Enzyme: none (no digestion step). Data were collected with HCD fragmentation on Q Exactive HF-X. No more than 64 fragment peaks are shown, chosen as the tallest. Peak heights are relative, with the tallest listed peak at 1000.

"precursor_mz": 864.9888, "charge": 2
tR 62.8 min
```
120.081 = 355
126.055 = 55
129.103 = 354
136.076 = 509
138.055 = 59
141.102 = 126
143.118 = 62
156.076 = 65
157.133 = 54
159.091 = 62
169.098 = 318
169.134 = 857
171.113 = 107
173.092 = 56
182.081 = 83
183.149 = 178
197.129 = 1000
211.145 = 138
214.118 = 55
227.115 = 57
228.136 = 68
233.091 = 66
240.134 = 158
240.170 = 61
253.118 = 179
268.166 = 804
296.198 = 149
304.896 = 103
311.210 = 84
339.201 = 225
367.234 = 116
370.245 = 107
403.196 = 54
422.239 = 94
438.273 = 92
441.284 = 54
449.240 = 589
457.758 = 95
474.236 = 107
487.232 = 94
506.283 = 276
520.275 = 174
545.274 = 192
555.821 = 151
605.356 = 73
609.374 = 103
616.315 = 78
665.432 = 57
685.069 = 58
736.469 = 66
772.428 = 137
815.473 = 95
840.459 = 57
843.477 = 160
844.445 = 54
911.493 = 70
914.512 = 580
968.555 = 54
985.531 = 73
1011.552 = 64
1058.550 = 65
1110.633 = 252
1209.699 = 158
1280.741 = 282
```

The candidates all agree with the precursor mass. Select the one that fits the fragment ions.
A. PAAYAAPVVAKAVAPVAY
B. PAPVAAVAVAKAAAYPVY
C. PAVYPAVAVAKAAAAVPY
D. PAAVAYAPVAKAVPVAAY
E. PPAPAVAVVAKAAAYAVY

Result: A, PAAYAAPVVAKAVAPVAY.

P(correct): 99%
Labelled peaks: 136.076 [immonium Y] | 141.102 [a2+] | 169.098 [b2+] | 182.081 [y1+] | 240.134 [b3+] | 253.118 [y2+] | 268.166 [internal APV] | 296.198 [internal PVV] | 339.201 [internal AAPV] | 367.234 [internal APVV] | 370.245 [internal VAKA] | 403.196 [b4+] | 449.240 [y4+] | 474.236 [b5+] | 520.275 [y5+] | 545.274 [b6+] | 555.821 [b12++] | 605.356 [b13++] | 772.428 [y16-NH3++] | 840.459 [b9+] | 911.493 [b10+] | 1110.633 [b12+] | 1209.699 [b13+] | 1280.741 [b14+]